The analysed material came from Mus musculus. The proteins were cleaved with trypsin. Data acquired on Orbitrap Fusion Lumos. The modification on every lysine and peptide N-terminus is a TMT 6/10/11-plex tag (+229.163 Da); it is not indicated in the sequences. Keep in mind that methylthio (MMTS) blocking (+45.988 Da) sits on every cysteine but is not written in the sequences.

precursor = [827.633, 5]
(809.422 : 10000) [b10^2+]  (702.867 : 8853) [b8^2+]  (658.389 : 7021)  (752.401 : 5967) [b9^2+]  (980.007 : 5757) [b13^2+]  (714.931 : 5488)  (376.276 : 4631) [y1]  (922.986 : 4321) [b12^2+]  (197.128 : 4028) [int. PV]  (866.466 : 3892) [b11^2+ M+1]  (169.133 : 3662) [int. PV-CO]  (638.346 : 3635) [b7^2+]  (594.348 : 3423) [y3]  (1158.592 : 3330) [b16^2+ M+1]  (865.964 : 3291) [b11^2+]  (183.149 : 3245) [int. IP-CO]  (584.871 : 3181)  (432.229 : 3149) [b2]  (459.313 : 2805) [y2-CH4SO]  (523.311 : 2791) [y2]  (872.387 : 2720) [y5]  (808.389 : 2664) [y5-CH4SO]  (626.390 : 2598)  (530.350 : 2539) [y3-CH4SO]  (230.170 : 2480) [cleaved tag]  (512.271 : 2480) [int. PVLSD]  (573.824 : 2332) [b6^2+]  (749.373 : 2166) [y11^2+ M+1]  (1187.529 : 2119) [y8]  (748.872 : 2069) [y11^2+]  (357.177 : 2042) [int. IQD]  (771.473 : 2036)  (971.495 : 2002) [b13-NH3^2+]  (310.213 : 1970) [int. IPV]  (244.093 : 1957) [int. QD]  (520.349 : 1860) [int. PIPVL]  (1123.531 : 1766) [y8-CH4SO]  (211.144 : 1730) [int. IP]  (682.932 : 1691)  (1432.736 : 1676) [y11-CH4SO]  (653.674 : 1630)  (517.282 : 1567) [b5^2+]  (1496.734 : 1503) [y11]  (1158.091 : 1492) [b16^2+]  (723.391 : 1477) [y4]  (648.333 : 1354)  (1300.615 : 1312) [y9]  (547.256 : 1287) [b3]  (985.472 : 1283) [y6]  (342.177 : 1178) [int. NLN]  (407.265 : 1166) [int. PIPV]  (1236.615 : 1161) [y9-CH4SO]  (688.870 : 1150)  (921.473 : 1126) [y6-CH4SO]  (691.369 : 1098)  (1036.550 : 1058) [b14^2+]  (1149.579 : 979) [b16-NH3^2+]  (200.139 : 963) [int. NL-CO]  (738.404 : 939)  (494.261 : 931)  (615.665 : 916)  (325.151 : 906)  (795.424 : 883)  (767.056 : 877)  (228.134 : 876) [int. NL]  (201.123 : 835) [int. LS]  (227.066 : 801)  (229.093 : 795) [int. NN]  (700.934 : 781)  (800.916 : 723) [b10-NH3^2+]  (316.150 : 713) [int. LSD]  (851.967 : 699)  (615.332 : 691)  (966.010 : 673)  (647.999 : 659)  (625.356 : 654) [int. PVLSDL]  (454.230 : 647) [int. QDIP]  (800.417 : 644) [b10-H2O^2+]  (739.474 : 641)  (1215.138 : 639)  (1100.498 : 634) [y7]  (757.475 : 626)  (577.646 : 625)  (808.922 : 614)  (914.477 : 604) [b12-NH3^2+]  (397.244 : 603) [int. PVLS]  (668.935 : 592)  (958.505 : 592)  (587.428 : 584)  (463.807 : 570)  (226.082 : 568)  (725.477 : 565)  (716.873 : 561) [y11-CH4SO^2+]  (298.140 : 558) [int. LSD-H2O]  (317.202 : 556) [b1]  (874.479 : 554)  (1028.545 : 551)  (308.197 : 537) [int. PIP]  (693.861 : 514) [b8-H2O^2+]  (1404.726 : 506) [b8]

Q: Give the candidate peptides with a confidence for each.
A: SN[Deamidated]DKELEEVNLNNIQDIPIPVLSDLCEAM[Oxidation]K
Estimated confidence: very high

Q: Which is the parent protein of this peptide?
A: Tropomodulin-4 (Tmod4, Q9JLH8), residues 192 to 221.

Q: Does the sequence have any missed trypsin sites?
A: 1 skipped, after K4.

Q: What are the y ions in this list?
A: y1, y2, y3, y4, y5, y6, y7, y8, y9 and y11.